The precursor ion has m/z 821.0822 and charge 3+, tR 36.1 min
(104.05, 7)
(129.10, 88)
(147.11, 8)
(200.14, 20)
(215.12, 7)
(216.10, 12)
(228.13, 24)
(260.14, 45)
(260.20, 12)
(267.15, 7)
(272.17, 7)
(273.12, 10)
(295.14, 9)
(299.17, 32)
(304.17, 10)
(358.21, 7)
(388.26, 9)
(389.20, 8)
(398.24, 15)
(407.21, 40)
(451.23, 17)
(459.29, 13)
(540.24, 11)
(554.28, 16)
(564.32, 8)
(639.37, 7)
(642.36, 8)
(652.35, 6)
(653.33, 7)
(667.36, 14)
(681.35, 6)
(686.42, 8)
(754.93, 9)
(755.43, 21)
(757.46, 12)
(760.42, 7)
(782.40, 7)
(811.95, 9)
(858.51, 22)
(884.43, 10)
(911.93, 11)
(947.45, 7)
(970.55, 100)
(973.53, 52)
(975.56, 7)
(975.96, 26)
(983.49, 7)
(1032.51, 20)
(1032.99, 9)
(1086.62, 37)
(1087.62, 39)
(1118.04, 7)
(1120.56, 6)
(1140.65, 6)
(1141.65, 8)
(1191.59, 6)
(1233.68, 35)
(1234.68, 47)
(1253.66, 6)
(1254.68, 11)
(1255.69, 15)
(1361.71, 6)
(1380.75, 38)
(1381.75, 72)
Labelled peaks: 147.11 is y1 +K | 884.43 is y7 | 983.49 is y8 +V | 1120.56 is y9 +H | 1191.59 is y10 +A | 1361.71 is y12 +GI | 681.35 is y12^2+ | 911.93 is y17^2+ | 947.45 is y18^2+ +A | 975.96 is y19^2+ +G | 1032.51 is y20^2+ +I | 228.13 is b2 +NI | 299.17 is b3 +A | 398.24 is b4 +V | 129.10 is y1-H2O | 200.14 is a2 | 104.05 is immonium M
Leading candidate: NIAVIGAGTMGN[+0.9840]GIAHVFAQNNYK 90%
Modifications: deamidation on N12 | Formula: C108H169N31O33S | Precursor error: +1.1 ppm | Intensity explained: 26% | Cleavages seen: 12 of 23 | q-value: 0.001 | From protein: 3-hydroxybutyryl-CoA dehydrogenase (Celly_3277, F0RF77) | Location: 3-26 | Taxon: Cellulophaga lytica | Measured neutral mass: 2460.225 Da

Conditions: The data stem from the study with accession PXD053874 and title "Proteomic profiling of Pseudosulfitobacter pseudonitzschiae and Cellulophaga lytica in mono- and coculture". Species listed for the study: Cellulophaga lytica and Pseudosulfitobacter pseudonitzschiae. Digested with trypsin. Fragmentation: HCD; instrument: Orbitrap Exploris 480.